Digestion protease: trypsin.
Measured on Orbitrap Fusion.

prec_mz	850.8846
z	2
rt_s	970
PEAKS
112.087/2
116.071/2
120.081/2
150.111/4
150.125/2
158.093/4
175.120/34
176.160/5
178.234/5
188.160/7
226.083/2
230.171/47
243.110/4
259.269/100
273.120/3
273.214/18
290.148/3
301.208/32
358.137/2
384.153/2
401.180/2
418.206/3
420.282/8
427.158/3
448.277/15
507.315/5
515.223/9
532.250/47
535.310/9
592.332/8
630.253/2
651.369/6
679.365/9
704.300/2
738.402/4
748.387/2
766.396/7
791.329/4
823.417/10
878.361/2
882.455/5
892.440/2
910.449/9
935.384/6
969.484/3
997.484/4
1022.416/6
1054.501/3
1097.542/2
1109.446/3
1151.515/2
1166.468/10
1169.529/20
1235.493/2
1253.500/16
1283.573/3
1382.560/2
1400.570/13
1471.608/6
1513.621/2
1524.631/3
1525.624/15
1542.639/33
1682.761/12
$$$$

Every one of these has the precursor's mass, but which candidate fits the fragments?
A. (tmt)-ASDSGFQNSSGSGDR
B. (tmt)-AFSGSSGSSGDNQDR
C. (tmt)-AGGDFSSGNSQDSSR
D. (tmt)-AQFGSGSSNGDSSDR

B fits best. Matched b and y ions stand at 4 for A, 25 for B, 3 for C and 4 for D.

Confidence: almost certain
Assignments:
mz,ion
175.120,y1
290.148,y2
418.206,y3
532.250,y4
704.300,y6
791.329,y7
878.361,y8
935.384,y9
1022.416,y10
1109.446,y11
1166.468,y12
1253.500,y13
1400.570,y14
301.208,b1
448.277,b2
535.310,b3
592.332,b4
679.365,b5
766.396,b6
823.417,b7
910.449,b8
997.484,b9
1054.501,b10
1169.529,b11
1283.573,b12
158.093,y1-17
273.120,y2-17
401.180,y3-17
515.223,y4-17
630.253,y5-17
1235.493,y13-18
1382.560,y14-18
748.387,b6-18
892.440,b8-18
1151.515,b11-18
273.214,a1
420.282,a2
507.315,a3
651.369,a5
738.402,a6
882.455,a8
969.484,a9
243.110,int. NQ
358.137,int. DNQ
112.087,imm. R-17
120.081,imm. F
230.171,cleaved tag